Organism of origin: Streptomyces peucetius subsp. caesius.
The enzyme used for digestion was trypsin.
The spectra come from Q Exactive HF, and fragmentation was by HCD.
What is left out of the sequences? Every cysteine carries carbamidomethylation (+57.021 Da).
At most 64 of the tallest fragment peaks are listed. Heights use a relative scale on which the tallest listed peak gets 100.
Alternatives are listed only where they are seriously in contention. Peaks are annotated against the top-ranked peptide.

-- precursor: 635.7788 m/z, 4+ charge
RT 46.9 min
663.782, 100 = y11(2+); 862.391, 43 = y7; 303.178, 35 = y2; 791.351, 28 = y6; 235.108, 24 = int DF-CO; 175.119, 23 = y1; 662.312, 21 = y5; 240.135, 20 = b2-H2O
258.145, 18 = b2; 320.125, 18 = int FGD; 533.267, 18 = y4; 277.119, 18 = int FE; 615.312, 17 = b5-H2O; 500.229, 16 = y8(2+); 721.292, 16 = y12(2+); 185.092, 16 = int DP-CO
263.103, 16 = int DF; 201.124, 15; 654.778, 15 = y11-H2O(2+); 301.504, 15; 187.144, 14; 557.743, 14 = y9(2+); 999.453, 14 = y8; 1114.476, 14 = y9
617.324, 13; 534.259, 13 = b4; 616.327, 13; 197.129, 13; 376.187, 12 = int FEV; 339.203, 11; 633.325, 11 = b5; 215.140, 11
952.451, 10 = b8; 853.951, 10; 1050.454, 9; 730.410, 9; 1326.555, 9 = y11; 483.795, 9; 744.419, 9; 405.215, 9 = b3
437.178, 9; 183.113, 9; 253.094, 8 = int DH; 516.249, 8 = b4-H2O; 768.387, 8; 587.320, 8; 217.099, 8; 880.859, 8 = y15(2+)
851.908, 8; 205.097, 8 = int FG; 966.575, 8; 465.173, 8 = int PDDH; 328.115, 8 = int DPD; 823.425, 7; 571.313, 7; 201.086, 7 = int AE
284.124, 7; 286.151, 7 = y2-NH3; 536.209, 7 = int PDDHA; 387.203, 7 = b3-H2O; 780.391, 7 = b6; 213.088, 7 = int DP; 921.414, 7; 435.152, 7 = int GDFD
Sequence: EKFEVFGDFDPDDHAEETEQR (almost certain)
Modified residues: none
Intensity explained: 74%
Observed mass: 2539.086 Da
Specificity: one end was not made by the enzyme
Residues whose order the peaks leave open: E1-K2, G7-D8, P11-D12, T18-E19